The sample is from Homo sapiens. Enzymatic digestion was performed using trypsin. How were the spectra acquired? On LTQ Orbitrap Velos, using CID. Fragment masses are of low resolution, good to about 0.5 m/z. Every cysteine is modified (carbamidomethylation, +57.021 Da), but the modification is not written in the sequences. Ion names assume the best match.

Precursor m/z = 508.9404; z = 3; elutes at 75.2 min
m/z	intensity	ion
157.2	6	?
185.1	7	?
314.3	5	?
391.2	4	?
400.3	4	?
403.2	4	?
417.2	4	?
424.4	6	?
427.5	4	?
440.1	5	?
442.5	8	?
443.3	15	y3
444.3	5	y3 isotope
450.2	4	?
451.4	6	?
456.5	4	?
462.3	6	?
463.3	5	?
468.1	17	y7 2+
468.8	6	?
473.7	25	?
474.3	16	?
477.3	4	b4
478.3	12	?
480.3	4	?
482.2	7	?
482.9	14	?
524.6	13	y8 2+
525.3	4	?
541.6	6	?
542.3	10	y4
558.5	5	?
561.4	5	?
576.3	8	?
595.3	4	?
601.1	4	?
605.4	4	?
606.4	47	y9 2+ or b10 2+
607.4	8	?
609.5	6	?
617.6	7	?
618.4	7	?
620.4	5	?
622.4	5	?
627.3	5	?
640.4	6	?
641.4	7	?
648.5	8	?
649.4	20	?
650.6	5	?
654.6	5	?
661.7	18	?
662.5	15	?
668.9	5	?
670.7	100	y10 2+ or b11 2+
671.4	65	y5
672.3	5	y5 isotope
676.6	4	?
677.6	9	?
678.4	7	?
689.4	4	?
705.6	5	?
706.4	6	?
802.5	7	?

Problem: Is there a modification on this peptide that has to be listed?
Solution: Yes; a heavy SILAC label on K6 and a heavy SILAC label on R12.

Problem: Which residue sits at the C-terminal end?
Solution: That is arginine (R).

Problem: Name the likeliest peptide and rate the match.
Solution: ALEYLK[+8.0142]QEVEER[+10.0083], confident

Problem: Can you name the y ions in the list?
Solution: y3, y4, y5, y7 and y8.

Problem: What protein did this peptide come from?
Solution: Spliceosome associated factor 3, U4/U6 recycling protein (SART3, Q15020), residues 452 to 463.

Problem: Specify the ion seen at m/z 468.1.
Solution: m/z 468.1 is due to y7 2+, that is, the last 7 residues (KQEVEER), charge 2+.